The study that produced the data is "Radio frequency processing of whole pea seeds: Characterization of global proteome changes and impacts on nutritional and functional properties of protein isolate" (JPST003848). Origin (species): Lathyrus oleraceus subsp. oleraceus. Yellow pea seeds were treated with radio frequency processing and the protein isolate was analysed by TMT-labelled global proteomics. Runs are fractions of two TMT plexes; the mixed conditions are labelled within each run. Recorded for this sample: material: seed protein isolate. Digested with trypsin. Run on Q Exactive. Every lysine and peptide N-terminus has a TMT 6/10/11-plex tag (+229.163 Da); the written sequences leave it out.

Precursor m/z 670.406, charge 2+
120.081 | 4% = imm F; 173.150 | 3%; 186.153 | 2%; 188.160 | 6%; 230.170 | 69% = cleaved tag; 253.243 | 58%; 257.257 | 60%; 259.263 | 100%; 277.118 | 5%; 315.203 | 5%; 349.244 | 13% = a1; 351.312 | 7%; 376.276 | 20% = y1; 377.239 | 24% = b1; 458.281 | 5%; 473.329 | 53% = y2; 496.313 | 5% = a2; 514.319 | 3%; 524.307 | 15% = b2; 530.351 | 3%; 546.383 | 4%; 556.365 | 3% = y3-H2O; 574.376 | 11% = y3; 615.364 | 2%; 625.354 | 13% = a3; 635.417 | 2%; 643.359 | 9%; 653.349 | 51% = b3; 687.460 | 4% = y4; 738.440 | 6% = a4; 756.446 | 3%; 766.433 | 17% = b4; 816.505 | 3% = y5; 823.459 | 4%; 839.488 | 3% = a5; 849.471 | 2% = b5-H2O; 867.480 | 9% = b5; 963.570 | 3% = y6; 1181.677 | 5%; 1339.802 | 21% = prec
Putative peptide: FFEITPK
How sure: 99%
Molecular formula: C60[13C]8H104N10[15N]2O15
Theoretical neutral mass: 1338.7953 Da
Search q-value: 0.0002
Observed mass: 1338.797 Da